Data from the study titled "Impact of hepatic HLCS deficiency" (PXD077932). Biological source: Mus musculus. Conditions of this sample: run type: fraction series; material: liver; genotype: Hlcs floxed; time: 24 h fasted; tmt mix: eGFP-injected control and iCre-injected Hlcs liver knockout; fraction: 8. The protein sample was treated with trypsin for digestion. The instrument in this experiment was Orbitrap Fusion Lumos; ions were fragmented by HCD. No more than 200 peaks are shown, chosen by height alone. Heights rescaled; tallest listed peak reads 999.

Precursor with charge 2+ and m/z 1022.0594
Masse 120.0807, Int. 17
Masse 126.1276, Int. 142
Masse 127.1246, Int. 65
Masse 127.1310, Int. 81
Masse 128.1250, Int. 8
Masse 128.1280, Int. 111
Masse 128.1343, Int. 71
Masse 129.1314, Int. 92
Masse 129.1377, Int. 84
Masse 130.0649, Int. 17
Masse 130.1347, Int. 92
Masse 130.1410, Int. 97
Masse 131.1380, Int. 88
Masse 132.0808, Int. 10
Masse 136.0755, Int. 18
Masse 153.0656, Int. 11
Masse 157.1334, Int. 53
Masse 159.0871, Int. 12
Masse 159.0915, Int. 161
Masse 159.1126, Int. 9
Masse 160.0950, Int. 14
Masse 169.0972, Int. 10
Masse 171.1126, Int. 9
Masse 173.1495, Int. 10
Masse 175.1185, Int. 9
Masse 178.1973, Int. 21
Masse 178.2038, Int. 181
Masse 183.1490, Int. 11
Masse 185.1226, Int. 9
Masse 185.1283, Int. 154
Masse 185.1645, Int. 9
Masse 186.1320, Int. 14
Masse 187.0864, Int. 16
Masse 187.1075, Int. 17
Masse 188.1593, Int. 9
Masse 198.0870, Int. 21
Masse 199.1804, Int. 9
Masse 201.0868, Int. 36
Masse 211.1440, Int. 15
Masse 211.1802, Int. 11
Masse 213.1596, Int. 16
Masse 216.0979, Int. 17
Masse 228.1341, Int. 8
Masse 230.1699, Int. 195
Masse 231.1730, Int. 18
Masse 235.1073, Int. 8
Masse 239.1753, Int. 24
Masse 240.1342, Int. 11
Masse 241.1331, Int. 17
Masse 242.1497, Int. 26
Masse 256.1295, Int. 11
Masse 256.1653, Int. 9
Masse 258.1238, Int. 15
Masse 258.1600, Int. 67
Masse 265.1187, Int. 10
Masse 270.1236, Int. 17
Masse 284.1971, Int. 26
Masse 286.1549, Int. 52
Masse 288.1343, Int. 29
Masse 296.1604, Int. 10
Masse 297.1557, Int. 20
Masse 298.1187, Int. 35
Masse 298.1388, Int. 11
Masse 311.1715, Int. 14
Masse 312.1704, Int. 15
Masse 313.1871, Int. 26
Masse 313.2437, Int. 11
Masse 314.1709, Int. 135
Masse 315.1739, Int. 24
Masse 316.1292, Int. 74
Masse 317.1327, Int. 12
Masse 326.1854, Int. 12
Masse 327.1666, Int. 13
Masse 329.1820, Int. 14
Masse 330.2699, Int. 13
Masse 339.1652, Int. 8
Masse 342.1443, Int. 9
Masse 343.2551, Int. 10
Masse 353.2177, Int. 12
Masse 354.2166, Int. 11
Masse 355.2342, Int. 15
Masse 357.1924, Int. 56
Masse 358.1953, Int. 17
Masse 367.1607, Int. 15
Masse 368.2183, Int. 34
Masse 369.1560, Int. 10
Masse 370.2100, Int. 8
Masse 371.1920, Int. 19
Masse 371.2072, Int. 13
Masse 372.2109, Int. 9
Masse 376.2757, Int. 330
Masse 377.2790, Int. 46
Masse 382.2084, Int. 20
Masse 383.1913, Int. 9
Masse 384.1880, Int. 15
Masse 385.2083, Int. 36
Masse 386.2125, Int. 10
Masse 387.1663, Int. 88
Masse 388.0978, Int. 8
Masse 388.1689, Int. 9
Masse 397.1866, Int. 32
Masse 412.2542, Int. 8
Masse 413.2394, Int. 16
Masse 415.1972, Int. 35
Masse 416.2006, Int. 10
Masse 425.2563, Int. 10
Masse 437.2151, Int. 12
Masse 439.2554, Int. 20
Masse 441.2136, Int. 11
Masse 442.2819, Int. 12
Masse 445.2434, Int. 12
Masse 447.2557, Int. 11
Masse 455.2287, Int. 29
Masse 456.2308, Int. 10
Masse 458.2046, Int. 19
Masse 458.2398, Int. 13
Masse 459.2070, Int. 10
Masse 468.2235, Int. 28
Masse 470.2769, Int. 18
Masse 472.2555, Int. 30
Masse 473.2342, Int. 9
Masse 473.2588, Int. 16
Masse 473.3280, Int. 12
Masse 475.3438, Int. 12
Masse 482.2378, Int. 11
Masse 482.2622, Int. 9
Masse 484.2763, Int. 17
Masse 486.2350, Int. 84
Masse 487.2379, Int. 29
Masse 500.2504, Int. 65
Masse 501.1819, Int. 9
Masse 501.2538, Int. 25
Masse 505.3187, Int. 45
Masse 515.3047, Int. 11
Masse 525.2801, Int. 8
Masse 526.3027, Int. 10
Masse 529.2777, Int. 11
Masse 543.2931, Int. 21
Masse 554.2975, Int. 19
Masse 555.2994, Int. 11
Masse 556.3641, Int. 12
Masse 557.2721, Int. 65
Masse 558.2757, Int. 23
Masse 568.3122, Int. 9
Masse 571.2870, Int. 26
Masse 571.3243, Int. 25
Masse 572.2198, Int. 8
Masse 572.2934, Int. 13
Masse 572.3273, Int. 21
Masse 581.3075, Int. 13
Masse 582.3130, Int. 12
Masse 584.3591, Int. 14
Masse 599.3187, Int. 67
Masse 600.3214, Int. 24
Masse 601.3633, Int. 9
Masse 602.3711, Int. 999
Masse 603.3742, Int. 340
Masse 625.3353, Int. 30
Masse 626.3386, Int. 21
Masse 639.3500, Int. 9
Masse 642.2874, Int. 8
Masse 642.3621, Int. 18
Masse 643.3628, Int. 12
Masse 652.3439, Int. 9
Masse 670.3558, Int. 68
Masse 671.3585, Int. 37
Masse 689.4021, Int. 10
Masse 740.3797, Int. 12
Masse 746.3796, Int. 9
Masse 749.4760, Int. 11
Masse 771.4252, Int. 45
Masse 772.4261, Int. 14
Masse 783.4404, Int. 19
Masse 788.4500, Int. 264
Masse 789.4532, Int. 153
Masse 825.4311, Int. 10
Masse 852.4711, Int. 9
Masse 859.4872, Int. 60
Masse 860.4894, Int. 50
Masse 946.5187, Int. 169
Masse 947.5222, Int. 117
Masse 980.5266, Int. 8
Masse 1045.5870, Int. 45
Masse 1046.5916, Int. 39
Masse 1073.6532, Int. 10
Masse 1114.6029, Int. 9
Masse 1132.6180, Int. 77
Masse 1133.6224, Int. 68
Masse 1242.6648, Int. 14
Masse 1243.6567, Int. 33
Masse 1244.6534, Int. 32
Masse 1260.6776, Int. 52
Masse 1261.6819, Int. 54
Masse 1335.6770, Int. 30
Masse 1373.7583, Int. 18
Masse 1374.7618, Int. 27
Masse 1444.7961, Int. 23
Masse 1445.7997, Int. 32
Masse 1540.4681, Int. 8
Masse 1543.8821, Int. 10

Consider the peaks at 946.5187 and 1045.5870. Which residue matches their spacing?
Difference 99.0683, in line with valine (V) (residue mass 99.0684).

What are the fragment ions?
y1 +K[+229.1629]: 376.2757
y2 +E: 505.3187
y3 +P: 602.3711
y4 +W: 788.4500
y5 +A: 859.4872
y6 +S: 946.5187
y7 +V: 1045.5870
y8 +S: 1132.6180
y9 +Q: 1260.6776
y10 +I: 1373.7583
y11 +A: 1444.7961
b2 +LA: 185.1283
b3 +E: 314.1709
b4 +W: 500.2504
b5 +V: 599.3187
b6 +A: 670.3558
b7 +I: 783.4404
y3-H2O: 584.3591
y4-NH3: 771.4252
y8-H2O: 1114.6029
y9-H2O: 1242.6648
y9-NH3: 1243.6567
b3-H2O: 296.1604
b4-H2O: 482.2378
b5-H2O: 581.3075
b6-H2O: 652.3439
b9-H2O: 980.5266
a2: 157.1334
a4: 472.2555
a5: 571.3243
a6: 642.3621
internal SV-CO: 159.1126
internal SV-H2O: 169.0972
internal VA: 171.1126
internal SV: 187.1075
internal QS-H2O: 198.0870
internal AE: 201.0868
internal QS: 216.0979
internal IQ: 242.1497
internal AW: 258.1238
internal WV-CO: 258.1600
internal VAI: 284.1971
internal WV: 286.1549
internal EW-CO: 288.1343
internal EW-H2O: 298.1187
internal IQS-H2O: 311.1715
internal AIQ: 313.1871
internal EW: 316.1292
internal IQS: 329.1820
internal WVA: 357.1924
internal AEW-H2O: 369.1560
internal AEW: 387.1663
internal EWV-H2O: 397.1866
internal VAIQ: 412.2542
internal EWV: 415.1972
internal WVAI: 470.2769
internal AEWV: 486.2350
imm(W): 159.0915
intact tag: 230.1699
reporter: 126.1276
reporter: 127.1246
reporter: 127.1310
reporter: 128.1250
reporter: 128.1280
reporter: 128.1343
reporter: 129.1314
reporter: 129.1377
reporter: 130.1347
reporter: 130.1410
reporter: 131.1380
imm(W) 13C: 160.0950
b2 13C: 186.1320
intact tag 13C: 231.1730
b3 13C: 315.1739
internal EW 13C: 317.1327
internal WVA 13C: 358.1953
y1 13C: 377.2790
internal AEW 13C: 388.1689
internal EWV 13C: 416.2006
a4 13C: 473.2588
internal AEWV 13C: 487.2379
b4 13C: 501.2538
b5 13C: 600.3214
y3 13C: 603.3742
a6 13C: 643.3628
b6 13C: 671.3585
y4-NH3 13C: 772.4261
y4 13C: 789.4532
y5 13C: 860.4894
y6 13C: 947.5222
y7 13C: 1046.5916
y8 13C: 1133.6224
y9-NH3 13C: 1244.6534
y9 13C: 1261.6819
y10 13C: 1374.7618
y11 13C: 1445.7997

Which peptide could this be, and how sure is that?
LAEWVAIQSVSAWPEK[+229.1629] - very strong, 99%

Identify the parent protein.
Cytosolic non-specific dipeptidase (Cndp2, Q9D1A2), residues 22 to 37.

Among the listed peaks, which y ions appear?
y1, y2, y3, y4, y5, y6, y7, y8, y9, y10 and y11.

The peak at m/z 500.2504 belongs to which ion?
The peak at m/z 500.2504 belongs to b4, i.e. the first 4 residues (LAEW), charge 1+.

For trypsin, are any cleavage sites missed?
The peptide contains none.